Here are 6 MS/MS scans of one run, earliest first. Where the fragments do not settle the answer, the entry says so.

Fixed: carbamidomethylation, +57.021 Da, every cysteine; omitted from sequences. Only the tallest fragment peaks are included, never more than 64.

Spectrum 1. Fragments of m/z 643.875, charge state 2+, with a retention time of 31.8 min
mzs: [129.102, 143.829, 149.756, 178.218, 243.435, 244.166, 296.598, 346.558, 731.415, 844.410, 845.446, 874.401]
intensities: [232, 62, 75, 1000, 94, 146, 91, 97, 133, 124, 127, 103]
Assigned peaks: 731.415 [y(6)]; 845.446 [y(7)]; 129.102 [y(1)-H2O]
ID: KLTVNPGTK(+114.04)SK
Assignment confidence: 0.55
Lower-ranked matches: something else (0.45)

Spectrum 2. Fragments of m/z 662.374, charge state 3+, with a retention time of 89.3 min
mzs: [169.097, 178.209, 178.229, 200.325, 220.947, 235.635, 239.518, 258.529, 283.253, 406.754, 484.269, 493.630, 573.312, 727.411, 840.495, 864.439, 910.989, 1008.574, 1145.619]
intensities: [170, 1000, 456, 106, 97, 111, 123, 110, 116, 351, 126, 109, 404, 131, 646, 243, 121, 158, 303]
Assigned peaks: 864.439 [y(7)]; 1145.619 [y(10)]; 573.312 [y(10)^2]; 727.411 [b(6)]; 840.495 [b(7)]; 1008.574 [b(9)]
ID: K(+114.04)GLKEGIPALDNFLDKL
Assignment confidence: 0.50
Lower-ranked matches: KGLK(+114.04)EGIPALDNFLDKL (0.40)
Source protein: Elongation factor 2 (EEF2, P13639) | Protein positions: 842-858

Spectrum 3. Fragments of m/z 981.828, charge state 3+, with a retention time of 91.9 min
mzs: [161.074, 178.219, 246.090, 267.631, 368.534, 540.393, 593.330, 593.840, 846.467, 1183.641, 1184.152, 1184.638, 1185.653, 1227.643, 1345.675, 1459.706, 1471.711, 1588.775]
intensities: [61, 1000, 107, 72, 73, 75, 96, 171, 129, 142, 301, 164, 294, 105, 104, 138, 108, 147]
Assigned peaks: 846.467 [y(8)]; 1185.653 [y(10)]; 593.330 [y(10)^2]; 1345.675 [y(11)]; 1459.706 [y(12)]; 1588.775 [y(13)]; 1183.641 [y(20)^2]; 246.090 [b(3)]; 161.074 [a(2)]; 1184.152 [y(20)^2 isotope]
ID: GMGMNSPELLLLVENCPK(+114.04)GAETLVTR
Assignment confidence: 0.90
Source protein: Symplekin (SYMPK, Q92797) | Protein positions: 833-858 | Order taken from the database: G1-G3, M4-S6, P7-V13, P17-K18, G19-R26

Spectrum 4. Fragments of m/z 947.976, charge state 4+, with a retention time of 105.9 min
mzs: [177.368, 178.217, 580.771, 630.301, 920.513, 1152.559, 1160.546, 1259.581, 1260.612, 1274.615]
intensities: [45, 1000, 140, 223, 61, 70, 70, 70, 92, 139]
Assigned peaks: 1274.615 [y(12)]; 1152.559 [y(20)^2]; 1160.546 [b(10)]; 580.771 [b(10)^2]; 1259.581 [b(11)]; 630.301 [b(11)^2]
ID: M(+15.99)LAEDELRDAVLLVFANK(+114.04)QDLPNAMNAAEITDK
Assignment confidence: 0.60
Lower-ranked matches: something else (0.40)

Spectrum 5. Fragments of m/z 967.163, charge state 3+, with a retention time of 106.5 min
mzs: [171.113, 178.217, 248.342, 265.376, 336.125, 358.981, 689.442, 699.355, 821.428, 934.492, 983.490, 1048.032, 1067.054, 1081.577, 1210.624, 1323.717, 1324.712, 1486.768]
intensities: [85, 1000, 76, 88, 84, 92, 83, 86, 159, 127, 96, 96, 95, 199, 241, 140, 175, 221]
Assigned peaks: 821.428 [y(5)]; 1081.577 [y(7)]; 1210.624 [y(8)]; 1323.717 [y(9)]; 1486.768 [y(10)]; 171.113 [b(2)]; 1324.712 [y(9) isotope]
ID: AVVGEEALTSDDLLYLEFLQK(+114.04)FER
Assignment confidence: 0.90
Source protein: V-type proton ATPase subunit B, brain isoform (ATP6V1B2, P21281) | Protein positions: 437-460 | Order taken from the database: A1-V2, V3-L14, F18-L19, Q20-R24

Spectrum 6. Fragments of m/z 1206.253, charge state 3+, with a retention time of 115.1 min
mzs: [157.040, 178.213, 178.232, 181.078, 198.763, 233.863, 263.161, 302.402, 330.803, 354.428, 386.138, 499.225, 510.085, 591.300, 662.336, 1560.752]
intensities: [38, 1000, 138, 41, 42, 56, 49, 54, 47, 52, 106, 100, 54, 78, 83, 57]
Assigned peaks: 591.300 [y(5)]; 662.336 [y(6)]; 386.138 [b(3)]; 499.225 [b(4)]
ID: (+42.01)-MDPLSELQDDLTLDDTSEALNQLK(+114.04)LASIDEK
Assignment confidence: 0.60
Lower-ranked matches: something else (0.40)

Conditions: Source species: Homo sapiens. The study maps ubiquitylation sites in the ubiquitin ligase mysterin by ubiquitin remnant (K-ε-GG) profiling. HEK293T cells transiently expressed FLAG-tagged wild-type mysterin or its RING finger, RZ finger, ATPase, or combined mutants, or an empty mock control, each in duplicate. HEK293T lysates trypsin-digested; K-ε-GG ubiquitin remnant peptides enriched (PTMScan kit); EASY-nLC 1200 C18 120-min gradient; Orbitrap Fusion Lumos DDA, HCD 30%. The sample: strain: HEK293T; material: cells; genotype: mysterin wild type overexpression; extract: K-ε-GG ubiquitin remnant peptide enrichment. For digestion, trypsin was used. MS instrument: Orbitrap Fusion Lumos | fragmentation: HCD.